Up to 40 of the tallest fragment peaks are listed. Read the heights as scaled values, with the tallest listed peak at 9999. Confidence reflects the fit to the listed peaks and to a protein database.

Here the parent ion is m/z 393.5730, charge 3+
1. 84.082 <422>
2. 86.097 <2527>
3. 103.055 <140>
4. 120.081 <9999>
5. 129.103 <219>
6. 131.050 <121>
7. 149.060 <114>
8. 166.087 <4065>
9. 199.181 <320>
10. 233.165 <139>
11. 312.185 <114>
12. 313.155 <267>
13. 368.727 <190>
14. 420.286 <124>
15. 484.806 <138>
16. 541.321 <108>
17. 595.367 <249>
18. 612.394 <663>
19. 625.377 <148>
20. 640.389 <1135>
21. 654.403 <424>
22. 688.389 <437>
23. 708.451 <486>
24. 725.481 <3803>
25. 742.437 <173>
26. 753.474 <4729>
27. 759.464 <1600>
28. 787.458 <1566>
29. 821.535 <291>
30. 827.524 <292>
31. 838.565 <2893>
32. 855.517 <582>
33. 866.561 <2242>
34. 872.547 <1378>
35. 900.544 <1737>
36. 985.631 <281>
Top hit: KQRQVLIFF
Reliability: 99%
Modifications: none
Molecular formula: C57H91N15O12
Calculated mass: 1177.6972 Da
Precursor error: +0.0 ppm
Intensity explained: 75%
From protein: Protocadherin beta-2 (PCDHB2, Q9Y5E7)
Taxon: Homo sapiens
Order not shown by the fragments: K1-Q4
Fragment ions: {"imm K-NH3": 84.082, "imm L/I": 86.097, "imm F": 120.081, "y1": 166.087, "b5-NH3++": 312.185, "y2": 313.155, "b6-NH3++": 368.727, "b4": 541.321, "a5": 612.394, "b5": 640.389, "a6": 725.481, "b6": 753.474, "a7": 838.565, "b7": 866.561}

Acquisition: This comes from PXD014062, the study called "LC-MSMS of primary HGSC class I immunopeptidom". This sample is of Homo sapiens origin. No enzymatic digestion preceded the measurement of these peptides. Instrument = Q Exactive HF.